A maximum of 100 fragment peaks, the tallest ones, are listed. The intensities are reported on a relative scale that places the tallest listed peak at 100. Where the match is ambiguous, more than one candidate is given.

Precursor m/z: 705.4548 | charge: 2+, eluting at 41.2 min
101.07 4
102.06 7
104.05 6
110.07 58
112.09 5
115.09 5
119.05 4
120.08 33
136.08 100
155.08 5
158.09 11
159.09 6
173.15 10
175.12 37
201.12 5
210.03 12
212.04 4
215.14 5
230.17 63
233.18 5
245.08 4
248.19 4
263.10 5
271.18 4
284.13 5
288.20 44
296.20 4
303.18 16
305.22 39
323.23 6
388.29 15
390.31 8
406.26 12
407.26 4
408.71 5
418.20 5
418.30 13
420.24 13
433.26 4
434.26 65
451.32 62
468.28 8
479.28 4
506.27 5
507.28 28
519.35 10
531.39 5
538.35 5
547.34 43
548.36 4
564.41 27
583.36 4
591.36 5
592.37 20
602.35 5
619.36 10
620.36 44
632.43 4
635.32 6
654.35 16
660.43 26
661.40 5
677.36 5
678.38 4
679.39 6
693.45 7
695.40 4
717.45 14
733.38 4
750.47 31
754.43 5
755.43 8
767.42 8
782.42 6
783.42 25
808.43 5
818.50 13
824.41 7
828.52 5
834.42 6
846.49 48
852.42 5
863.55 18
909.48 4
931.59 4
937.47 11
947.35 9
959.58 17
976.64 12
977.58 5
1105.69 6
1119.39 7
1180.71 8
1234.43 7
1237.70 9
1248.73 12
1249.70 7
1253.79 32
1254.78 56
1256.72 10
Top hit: [TMTpro]-EILGEIK[TMTpro]
How sure: 0.75
Other possibilities: [TMTpro]-ELLGEIK[TMTpro] (0.15)
Mass alone cannot separate the I and L versions.
Observed mass: 1408.895 Da
Fragment matches, assuming the first: 434.26: b1; 451.32: y1; 846.49: b5; 547.34: b2; 305.22: whole tag; 750.47: y4; 564.41: y2; 660.43: b3; 863.55: y5; 959.58: b6; 717.45: b4; 818.50: a5; 406.26: a1; 976.64: y6; 519.35: a2; 102.06: imm. E; 693.45: y3; 632.43: a3; 931.59: a6

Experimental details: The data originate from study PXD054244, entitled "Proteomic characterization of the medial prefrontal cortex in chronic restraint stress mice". The origin of the sample is Mus musculus. Recorded for this sample: material: medial prefrontal cortex. Protease: trypsin. Spectrometer: Orbitrap Fusion Lumos.